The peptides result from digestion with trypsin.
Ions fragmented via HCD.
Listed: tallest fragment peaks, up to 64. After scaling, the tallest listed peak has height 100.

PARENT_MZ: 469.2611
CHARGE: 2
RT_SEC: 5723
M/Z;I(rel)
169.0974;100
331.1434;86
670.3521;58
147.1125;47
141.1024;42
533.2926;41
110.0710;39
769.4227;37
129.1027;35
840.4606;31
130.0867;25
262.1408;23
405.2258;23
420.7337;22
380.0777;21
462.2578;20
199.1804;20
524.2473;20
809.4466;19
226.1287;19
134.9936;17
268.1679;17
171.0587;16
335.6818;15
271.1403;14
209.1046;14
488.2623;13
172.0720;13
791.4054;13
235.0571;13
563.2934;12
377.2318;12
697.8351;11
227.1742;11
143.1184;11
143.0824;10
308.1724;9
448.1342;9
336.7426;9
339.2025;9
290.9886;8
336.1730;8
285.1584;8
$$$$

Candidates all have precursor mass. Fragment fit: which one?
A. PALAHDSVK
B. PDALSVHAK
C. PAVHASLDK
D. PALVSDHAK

Choice C, PAVHASLDK. Matched b and y ions: 6 for A, 4 for B, 14 for C and 6 for D.

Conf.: firm
Peak labels:
- 169.0974: b_2+
- 670.3521: y_6+
- 147.1125: y_1+
- 141.1024: a_2+
- 533.2926: y_5+
- 110.0710: immonium H
- 769.4227: y_7+
- 129.1027: y_1-H2O+
- 840.4606: y_8+
- 130.0867: y_1-NH3+
- 262.1408: y_2+
- 405.2258: b_4+
- 420.7337: y_8++
- 462.2578: y_4+
- 268.1679: b_3+
- 335.6818: y_6++
- 209.1046: internal-HA
- 791.4054: b_8+
- 563.2934: b_6+
- 377.2318: a_4+
- 308.1724: internal-AVH